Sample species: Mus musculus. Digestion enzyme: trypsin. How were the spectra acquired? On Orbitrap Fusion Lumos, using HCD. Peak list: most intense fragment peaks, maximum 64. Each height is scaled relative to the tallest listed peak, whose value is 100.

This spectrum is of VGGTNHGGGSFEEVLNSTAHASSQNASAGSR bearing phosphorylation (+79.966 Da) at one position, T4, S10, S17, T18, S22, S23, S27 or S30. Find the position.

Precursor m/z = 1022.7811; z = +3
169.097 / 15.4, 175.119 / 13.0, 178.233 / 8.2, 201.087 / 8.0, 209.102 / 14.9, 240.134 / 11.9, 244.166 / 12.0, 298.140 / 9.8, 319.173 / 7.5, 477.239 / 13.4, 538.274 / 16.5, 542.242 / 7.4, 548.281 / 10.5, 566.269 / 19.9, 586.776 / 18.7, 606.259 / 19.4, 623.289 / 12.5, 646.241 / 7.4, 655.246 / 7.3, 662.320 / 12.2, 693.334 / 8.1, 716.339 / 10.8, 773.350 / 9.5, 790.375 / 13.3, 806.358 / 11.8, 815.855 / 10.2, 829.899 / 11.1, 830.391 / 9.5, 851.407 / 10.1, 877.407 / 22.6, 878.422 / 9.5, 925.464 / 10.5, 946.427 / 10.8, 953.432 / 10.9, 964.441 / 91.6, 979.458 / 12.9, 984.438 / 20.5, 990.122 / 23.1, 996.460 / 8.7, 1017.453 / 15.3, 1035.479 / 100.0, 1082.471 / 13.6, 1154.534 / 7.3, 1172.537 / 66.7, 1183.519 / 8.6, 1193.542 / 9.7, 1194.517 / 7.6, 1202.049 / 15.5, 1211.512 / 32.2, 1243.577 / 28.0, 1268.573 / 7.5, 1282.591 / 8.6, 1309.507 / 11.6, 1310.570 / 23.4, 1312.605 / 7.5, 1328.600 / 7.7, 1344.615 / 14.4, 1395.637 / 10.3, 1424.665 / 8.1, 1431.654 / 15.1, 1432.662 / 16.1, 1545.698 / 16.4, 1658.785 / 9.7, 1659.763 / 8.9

Modified at S10: VGGTNHGGGS[Phospho]FEEVLNSTAHASSQNASAGSR. Judged by b(6)+ at 566.269 and b(7)+ at 623.289, the fit is to S10 and not to T4. Compatible with b(13)+ at 1309.507, y(15)+ at 1431.654 and y(16)+ at 1545.698: S10. Not compatible: S17. The modification must be on S10, not on T18, to fit y(14)+ at 1344.615, y(15)+ at 1431.654 and y(16)+ at 1545.698.

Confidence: 99%
Annotated peaks: y(11)+ (1035.479), y(10)+ (964.441), y(12)+ (1172.537), b(13)-H3PO4+ (1211.512), y(13)+ (1243.577), b(14)-H3PO4+ (1310.570), prec-H3PO4+++ (990.122), y(9)+ (877.407), b(6)+ (566.269), b(7)-NH3+ (606.259), y(12)++ (586.776), a(6)+ (538.274), y(16)+ (1545.698), y(15)+ iso1 (1432.662), y(25)-H3PO4++ (1202.049), y(11)-H2O+ (1017.453), y(15)+ (1431.654), AH internal (209.102), y(14)+ (1344.615), b(12)-H3PO4+ (1082.471), y(5)+ (477.239), y(8)+ (790.375), y(1)+ (175.119), b(7)+ (623.289), y(7)+ (662.320), b(10)-H3PO4+ (806.358), b(13)+ (1309.507), y(17)++ (829.899), b(11)-H3PO4+ (953.432), y(15)++ (716.339), y(10)-H2O+ (946.427), y(6)+ (548.281), y(17)+ (1658.785), y(16)++ (773.350), b(24)-NH3++ (1194.517), y(3)+ (319.173), b(13)-H2O++ (646.241), b(13)++ (655.246), y(12)-H2O+ (1154.534)